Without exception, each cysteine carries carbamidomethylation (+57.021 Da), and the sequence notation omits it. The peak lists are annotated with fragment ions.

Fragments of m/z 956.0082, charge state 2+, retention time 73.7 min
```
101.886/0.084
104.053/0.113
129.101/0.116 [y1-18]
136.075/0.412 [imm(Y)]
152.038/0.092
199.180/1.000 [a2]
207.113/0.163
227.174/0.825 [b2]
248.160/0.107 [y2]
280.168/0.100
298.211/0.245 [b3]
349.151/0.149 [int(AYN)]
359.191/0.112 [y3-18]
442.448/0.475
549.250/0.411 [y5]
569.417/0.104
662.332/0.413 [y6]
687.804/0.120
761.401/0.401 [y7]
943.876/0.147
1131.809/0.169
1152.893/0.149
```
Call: IIAYNSELFVVIGDETK
Posterior probability: 90%
Other possibilities: none found
PTMs: none | Formula: C88H139N19O28 | Mass error: -1.0 ppm | Matched intensity: 71% | Bond coverage: 6 of 16 | Residues the ladder does not order: Y4-V10, G13-E15, T16-K17

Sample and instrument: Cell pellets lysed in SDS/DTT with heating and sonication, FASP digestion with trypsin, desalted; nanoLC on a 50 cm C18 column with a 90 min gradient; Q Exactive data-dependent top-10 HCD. Sample details: material: cell pellet. The digesting enzyme was trypsin. The instrument was Q Exactive.